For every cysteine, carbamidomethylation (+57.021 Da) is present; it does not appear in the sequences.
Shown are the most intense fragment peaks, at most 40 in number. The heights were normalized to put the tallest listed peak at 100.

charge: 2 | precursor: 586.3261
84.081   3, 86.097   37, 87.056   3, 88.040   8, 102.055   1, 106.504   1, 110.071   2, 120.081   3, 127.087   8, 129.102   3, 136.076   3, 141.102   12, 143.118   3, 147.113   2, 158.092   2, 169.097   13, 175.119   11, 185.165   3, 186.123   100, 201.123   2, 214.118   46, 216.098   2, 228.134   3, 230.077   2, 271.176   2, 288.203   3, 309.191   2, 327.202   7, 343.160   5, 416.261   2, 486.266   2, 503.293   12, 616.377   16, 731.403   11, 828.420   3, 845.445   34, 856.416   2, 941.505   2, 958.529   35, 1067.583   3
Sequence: NVINDISQIR
P(correct): 0.99
Mods: none
Chemical formula: C49H86N16O17
Monoisotopic mass: 1170.6357 Da
Precursor error: +1.7 ppm
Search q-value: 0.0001
Source protein: Type II secretion system F domain-containing protein (Cthe_1105, A3DEF8)
Protein positions: 46-55
Taxon: Acetivibrio thermocellus
Order not fixed by the main ion series: N1-V2
Peak identities: a2 186.123, b2 214.118, imm L/I 86.097, y8 958.529, y7 845.445, y5 616.377, y4 503.293, y1 175.119, y6 731.403, imm D 88.040, b3 327.202, int IND 343.160, int IN 228.134, a1 87.056, y7-NH3 828.420, y2 288.203, y8-NH3 941.505, y3 416.261, int IS 201.123, y2-NH3 271.176, int ND 230.077, y4-NH3 486.266, int SQ 216.098, y1-NH3 158.092, b3-H2O 309.191

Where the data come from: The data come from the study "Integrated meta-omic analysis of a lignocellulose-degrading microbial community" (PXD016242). Conditions of this sample: organism: SEM1b microbial consortium (Ruminiclostridium thermocellum, Coprothermobacter proteolyticus, Methanothermobacter thermautotrophicus and others); material: cells from culture; medium: spruce cellulose medium; time: 13 h. The proteins were cleaved with trypsin. Note that the data were acquired on Q Exactive with HCD fragmentation.